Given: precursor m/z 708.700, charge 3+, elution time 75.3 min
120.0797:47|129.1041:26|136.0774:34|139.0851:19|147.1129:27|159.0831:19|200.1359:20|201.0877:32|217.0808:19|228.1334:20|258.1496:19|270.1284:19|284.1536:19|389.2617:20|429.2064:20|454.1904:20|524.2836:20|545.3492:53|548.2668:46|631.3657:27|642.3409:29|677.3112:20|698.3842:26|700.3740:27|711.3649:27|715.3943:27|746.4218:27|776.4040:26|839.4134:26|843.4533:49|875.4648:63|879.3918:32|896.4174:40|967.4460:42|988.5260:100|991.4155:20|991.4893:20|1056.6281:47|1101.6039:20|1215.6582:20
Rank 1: AESLLQVTTTLAGQYSGEQK (confidence 0.90)
Modified residues: none
Formula: C91H150N24O34
Monoisotopic mass: 2123.0746 Da
Explained intensity: 25%
Order taken from the database: A1-E2, S3-Q6, V7-L11, G13-Y15, S16-Q19
Peak labels: y1+ +K (147.1129), y5+ (548.2668), y8+ +GQY (896.4174), y9+ +A (967.4460), b2+ +AE (201.0877), b6+ (642.3409), y2-NH3+ (258.1496), y8-NH3+ (879.3918), immonium Y (136.0774)

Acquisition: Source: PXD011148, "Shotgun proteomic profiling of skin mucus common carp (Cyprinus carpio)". Sample species: Cyprinus carpio. The study examines how common carp skin mucus proteins change after exposure to the ciliate parasite Ichthyophthirius multifiliis. Fish were exposed by cohabitation with naturally infected gourami, and their skin mucus was sampled at 1 and 9 days post-exposure, alongside non-exposed controls (3 fish per group). The proteins underwent trypsin digestion. MS/MS acquired on TripleTOF 5600.